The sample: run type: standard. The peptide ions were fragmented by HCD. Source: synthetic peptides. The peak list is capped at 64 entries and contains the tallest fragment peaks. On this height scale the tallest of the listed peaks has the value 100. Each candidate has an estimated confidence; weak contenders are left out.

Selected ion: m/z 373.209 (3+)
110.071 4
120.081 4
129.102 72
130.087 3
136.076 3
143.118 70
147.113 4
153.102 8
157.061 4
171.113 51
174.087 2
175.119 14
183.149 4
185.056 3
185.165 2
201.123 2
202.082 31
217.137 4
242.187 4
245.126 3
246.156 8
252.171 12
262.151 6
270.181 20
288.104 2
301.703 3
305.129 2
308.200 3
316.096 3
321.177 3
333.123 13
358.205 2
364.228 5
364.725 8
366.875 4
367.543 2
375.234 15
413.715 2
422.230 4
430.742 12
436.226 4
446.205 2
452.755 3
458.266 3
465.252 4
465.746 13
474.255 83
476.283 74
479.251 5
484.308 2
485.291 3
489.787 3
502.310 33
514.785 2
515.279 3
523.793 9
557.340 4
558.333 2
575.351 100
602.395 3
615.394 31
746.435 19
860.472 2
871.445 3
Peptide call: AVSNMLQKAR (99%)
Modified residues: none
Formula: C46H84N16O14S
Residues the ladder does not order: Q7-K8
Fragment assignments: y1+ (175.119) | y2+ (246.156) | y4+ (502.310) | y5+ (615.394) | y5++ (308.200) | y6+ (746.435) | y7+ (860.472) | y7++ (430.742) | y8++ (474.255) | y9++ (523.793) | b2+ (171.113) | y7-NH3++ (422.230) | y8-H2O++ (465.252) | y8-NH3++ (465.746) | y9-H2O++ (514.785) | y9-NH3++ (515.279) | b2-H2O+ (153.102) | a2+ (143.118) | internal SN-CO (174.087) | internal SN (202.082) | internal SNM (333.123) | internal SNML (446.205)